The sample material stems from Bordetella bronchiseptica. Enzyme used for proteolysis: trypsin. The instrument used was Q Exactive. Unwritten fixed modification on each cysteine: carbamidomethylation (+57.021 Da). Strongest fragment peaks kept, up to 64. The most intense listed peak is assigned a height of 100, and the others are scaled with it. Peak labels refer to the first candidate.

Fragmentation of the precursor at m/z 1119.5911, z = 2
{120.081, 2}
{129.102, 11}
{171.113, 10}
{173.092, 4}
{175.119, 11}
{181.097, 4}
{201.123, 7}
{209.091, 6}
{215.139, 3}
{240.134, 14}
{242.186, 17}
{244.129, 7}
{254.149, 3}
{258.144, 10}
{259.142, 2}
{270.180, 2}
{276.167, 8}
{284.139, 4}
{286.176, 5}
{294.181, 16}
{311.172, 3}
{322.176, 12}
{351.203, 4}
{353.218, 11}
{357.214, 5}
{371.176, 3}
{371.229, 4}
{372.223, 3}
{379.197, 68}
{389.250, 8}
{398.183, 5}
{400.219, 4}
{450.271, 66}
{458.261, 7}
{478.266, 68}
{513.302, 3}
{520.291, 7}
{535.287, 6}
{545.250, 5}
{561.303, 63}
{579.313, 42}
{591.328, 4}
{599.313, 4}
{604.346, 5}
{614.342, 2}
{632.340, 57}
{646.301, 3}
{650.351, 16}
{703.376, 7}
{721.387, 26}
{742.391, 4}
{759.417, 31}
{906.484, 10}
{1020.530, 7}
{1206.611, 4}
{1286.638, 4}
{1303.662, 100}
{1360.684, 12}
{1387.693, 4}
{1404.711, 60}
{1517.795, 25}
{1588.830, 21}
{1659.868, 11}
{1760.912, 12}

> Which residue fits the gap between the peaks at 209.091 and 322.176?
For a gap of 113.085, the match is leucine or isoleucine (L/I), with residue mass 113.084.

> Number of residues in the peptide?
Length: 21 residues.

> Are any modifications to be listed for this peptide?
Yes. Modification entry: cyclisation to pyroglutamate on the N-terminus.

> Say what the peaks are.
immonium F 120.081
int. IG 171.113
int. TA 173.092
y1 175.119
a2 181.097
int. VT 201.123
b2 209.091
int. IT 215.139
int. PAA 240.134
int. TAA 244.129
int. GVT 258.144
y2-NH3 259.142
int. IGV 270.180
y2 276.167
int. PW 284.139
int. AIT 286.176
a3 294.181
b3 322.176
a4 351.203
int. TAAI 357.214
int. PAAM 371.176
int. IGVT 371.229
y3-NH3 372.223
b4 379.197
y3 389.250
int. PWN 398.183
a5 450.271
b5 478.266
y4 520.291
int. PWNF 545.250
b6-H2O 561.303
b6 579.313
y5 591.328
b7-H2O 632.340
b7 650.351
b8-H2O 703.376
b8 721.387
y7-NH3 742.391
y7 759.417
y8 906.484
y9 1020.530
y10 1206.611
y11-NH3 1286.638
y11 1303.662
y12-NH3 1387.693
y12 1404.711
y13 1517.795
y14 1588.830
y15 1659.868
y16 1760.912

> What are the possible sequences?
  [-17.0265]-QPIGVTAAITPWNFPAAMITR (confidence 0.99)

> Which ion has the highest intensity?
The ion at m/z 1303.662 is y11, corresponding to the last 11 residues (PWNFPAAMITR), charge 1+.

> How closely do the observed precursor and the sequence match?
Calc. m/z 1119.5906, error +0.4 ppm.

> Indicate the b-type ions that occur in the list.
b2, b3, b4, b5, b6, b7 and b8.